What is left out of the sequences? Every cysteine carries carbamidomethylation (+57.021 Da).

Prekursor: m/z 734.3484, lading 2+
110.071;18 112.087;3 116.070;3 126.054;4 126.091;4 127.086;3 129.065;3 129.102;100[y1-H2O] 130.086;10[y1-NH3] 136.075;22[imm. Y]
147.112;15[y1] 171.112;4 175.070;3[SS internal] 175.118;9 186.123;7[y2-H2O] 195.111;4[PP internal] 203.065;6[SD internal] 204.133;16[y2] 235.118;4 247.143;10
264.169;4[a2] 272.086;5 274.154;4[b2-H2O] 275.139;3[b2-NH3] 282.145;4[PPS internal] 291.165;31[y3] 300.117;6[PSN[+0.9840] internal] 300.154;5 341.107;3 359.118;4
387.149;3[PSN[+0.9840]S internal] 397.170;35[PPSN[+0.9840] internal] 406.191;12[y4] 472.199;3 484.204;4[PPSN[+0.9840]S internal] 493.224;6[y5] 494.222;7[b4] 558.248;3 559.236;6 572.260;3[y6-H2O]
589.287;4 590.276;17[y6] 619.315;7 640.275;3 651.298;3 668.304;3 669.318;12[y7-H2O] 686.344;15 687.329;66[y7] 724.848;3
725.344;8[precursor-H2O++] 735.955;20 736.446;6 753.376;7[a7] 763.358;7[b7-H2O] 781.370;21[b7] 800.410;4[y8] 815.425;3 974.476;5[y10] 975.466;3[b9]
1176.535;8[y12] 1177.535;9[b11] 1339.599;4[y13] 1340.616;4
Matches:
  KYSDSSLPPSN[+0.9840]SGK, 99%
Mods: deamidation on N11; Monoisotopic mass: 1466.6889 Da; Precursor error: -4.5 ppm; Matched intensity: 74%; Bonds covered: 11 of 13; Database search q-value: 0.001; Species: Homo sapiens; Precursor neutral mass: 1466.682 Da; Stretches of unproven order: S3-D4

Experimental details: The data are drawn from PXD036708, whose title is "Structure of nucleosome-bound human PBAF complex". Species: Homo sapiens. Sample conditions: strain: Expi293F; material: purified recombinant PBAF complex bound to acetylated nucleosome; treatment: DSS cross-linking with ADP-BeF3. The peptides come from proteins digested with trypsin. Setup: Q Exactive, HCD.